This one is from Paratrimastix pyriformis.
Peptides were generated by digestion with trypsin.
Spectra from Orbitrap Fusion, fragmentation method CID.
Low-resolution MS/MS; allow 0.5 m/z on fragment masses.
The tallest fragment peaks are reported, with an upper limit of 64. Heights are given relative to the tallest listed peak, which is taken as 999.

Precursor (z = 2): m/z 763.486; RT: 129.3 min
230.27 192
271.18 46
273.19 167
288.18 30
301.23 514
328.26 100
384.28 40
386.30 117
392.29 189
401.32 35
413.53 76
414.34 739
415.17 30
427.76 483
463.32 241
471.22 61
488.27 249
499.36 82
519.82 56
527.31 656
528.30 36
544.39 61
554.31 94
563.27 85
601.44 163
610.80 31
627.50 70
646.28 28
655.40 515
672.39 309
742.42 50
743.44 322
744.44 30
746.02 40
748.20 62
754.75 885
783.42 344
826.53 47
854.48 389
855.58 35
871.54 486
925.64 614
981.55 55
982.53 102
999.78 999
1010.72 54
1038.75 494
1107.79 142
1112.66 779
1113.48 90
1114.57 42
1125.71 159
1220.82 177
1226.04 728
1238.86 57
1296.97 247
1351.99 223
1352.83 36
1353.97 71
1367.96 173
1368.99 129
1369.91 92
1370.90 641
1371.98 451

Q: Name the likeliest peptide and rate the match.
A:
#1 [+229.1629]-ALLQQAAISLIR: 99%

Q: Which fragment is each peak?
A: 271.18 y2-NH3, 273.19 a1, 288.18 y2, 301.23 b1, 384.28 y3-NH3, 386.30 a2, 401.32 y3, 414.34 b2, 415.17 b2+i, 471.22 y4-NH3, 488.27 y4, 499.36 a3, 527.31 b3, 528.30 b3+i, 601.44 y5, 627.50 a4, 655.40 b4, 672.39 y6, 743.44 y7, 744.44 y7+i, 754.75 parent-H2O²⁺, 783.42 b5, 826.53 a6, 854.48 b6, 855.58 b6+i, 871.54 y8, 925.64 b7, 981.55 y9-H2O, 982.53 y9-NH3, 999.78 y9, 1010.72 a8, 1038.75 b8, 1107.79 b9-H2O, 1112.66 y10, 1113.48 y10+i, 1125.71 b9, 1220.82 b10-H2O, 1226.04 y11, 1238.86 b10, 1351.99 b11, 1352.83 b11+i

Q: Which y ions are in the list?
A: y2, y3, y4, y5, y6, y7, y8, y9, y10 and y11.

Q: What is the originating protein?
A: Narbonolide/10-deoxymethynolide synthase PikA1 (PAPYR_8948, A0ABQ8U9J5), residues 103 to 114.